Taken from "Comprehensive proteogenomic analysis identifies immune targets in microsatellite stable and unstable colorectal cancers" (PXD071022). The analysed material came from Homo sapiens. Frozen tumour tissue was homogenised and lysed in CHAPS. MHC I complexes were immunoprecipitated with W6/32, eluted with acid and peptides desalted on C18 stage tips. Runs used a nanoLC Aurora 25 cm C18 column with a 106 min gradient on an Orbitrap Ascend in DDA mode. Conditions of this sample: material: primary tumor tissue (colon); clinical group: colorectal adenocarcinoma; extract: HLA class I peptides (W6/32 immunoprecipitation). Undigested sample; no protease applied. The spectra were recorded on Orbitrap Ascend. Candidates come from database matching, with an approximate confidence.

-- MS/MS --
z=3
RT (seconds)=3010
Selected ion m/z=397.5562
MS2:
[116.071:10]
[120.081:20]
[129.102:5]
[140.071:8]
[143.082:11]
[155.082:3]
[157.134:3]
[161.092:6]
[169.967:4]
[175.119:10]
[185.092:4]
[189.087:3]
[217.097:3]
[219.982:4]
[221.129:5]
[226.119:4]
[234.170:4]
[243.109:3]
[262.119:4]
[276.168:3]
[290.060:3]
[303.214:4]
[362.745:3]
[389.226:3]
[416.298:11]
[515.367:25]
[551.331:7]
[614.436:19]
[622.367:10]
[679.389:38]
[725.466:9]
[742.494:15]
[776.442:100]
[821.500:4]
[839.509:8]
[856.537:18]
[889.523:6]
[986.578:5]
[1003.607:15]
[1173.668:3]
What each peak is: 175.119 = y1 +R, 276.168 = y2 +T, 551.331 = y4 +FK, 622.367 = y5 +A, 679.389 = y6 +G, 776.442 = y7 +P, 889.523 = y8 +L, 155.082 = internal-PG, 226.119 = internal-PGA, 120.081 = Imm-F
Best candidate: ETALPGAFKTR
Reliability: very strong
Runners-up: none close
Elemental formula: C53H87N15O16; Calculated mass: 1189.6455 Da; Error: +1.0 ppm; Intensity explained: 47%; Observed mass: 1189.647 Da
Further peaks fit a co-eluting peptide: STFNQVVLKR (3+, m/z 397.90): 189.087 = b2, 303.214 = y2, 416.298 = y3, 515.367 = y4, 614.436 = y5, 742.494 = y6, 856.537 = y7, 1003.607 = y8